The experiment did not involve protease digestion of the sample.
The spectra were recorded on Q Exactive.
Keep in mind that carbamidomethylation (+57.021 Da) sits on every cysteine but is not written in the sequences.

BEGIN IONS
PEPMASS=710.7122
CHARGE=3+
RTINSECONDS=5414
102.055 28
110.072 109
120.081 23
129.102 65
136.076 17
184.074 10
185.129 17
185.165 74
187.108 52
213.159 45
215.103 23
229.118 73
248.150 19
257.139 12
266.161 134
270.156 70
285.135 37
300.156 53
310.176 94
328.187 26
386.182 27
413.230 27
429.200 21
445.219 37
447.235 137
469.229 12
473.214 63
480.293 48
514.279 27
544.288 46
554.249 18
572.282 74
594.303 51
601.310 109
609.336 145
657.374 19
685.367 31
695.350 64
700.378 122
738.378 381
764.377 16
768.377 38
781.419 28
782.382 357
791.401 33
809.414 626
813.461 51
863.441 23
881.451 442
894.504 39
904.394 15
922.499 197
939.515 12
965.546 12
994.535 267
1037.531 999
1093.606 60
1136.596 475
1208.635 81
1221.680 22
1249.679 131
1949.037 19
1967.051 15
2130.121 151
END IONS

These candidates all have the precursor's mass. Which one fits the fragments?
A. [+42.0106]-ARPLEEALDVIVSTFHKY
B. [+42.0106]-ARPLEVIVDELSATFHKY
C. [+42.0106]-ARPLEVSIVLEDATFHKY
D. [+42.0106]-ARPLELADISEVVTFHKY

Answer: A

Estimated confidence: very strong
Ion assignments: 102.055 imm. E | 110.072 imm. H | 120.081 imm. F | 136.076 imm. Y | 185.129 AL internal | 185.165 VI-CO internal | 187.108 VS internal | 213.159 VI internal | 215.103 DV internal | 229.118 LD internal | 257.139 FH-CO internal | 266.161 HK internal | 270.156 b2 | 285.135 FH internal | 300.156 ALD internal | 310.176 y2 | 328.187 LDV internal | 386.182 TFH internal | 413.230 FHK internal | 429.200 EALD internal | 447.235 y3 | 469.229 PLEE internal | 473.214 STFH internal | 480.293 b4 | 514.279 TFHK internal | 594.303 y4 | 609.336 b5 | 695.350 y5 | 738.378 b6 | 764.377 y6-H2O | 781.419 a7 | 782.382 y6 | 791.401 b7-H2O | 809.414 b7 | 863.441 y7-H2O | 881.451 y7 | 894.504 a8 | 922.499 b8 | 994.535 y8 | 1037.531 b9 | 1093.606 y9 | 1136.596 b10 | 1208.635 y10 | 1221.680 a11 | 1249.679 b11 | 1949.037 b17 | 2130.121 prec